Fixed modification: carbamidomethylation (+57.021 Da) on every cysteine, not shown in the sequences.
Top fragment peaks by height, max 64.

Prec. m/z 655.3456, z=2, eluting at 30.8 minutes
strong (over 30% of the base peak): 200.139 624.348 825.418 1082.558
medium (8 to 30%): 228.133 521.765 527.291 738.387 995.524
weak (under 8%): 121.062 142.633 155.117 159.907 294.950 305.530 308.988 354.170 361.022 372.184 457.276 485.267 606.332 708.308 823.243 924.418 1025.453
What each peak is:
y11	1082.558
y8	825.418
y6	624.348
a2	200.139
b2	228.133
y10	995.524
y5	527.291
y7	738.387
b5	485.267
a5	457.276
y6-18	606.332
b4	372.184
Leading candidate: NISGISNPPGTPR
Reliability: high
Mods: none; Calculated mass: 1308.6786 Da; Precursor error: -1.5 ppm; Share of listed intensity explained: 86%; Protein: Single-stranded DNA-binding protein 3 (SSBP3, Q9BWW4); Residues: 350-362; Residues the ladder does not order: N1-I2, P9-R13

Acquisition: The material is from Homo sapiens. These are HCD spectra.